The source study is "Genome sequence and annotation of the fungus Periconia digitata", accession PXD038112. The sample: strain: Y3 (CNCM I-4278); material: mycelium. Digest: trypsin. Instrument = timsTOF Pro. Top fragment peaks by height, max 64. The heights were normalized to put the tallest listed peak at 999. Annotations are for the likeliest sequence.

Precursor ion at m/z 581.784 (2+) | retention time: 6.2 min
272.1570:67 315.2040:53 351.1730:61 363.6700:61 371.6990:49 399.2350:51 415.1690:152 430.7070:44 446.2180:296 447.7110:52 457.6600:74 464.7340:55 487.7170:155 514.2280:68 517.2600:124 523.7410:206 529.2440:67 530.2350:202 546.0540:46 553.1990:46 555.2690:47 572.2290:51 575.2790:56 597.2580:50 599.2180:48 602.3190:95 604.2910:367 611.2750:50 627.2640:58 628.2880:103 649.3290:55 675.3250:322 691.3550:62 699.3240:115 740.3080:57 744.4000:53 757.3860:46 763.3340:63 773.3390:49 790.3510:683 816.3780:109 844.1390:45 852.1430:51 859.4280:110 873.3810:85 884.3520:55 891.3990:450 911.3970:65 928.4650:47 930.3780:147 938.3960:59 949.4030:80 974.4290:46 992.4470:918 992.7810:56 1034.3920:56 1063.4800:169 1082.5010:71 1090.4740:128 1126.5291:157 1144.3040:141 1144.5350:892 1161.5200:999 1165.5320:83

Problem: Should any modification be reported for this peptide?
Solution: No, none.

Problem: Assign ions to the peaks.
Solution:
- y4, 446.2180
- y5, 517.2600
- y6, 604.2910
- y7, 675.3250
- y8, 790.3510
- y9, 891.3990
- y10, 992.4470
- y11, 1063.4800
- b3, 272.1570
- y9-H2O, 873.3810
- y10-H2O, 974.4290
- y10-H2O++, 487.7170
- b7-H2O, 628.2880
- b8-H2O, 699.3240
- b10-H2O, 911.3970

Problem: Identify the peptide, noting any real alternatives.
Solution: VATTDASAPDSK
ID confidence: 0.99

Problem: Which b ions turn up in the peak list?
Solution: b3.

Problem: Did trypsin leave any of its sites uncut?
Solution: No missed cleavages.

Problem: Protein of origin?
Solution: Nuclear segregation protein (PDIGIT_LOCUS7696, A0A9W4UHY6), residues 9 to 20.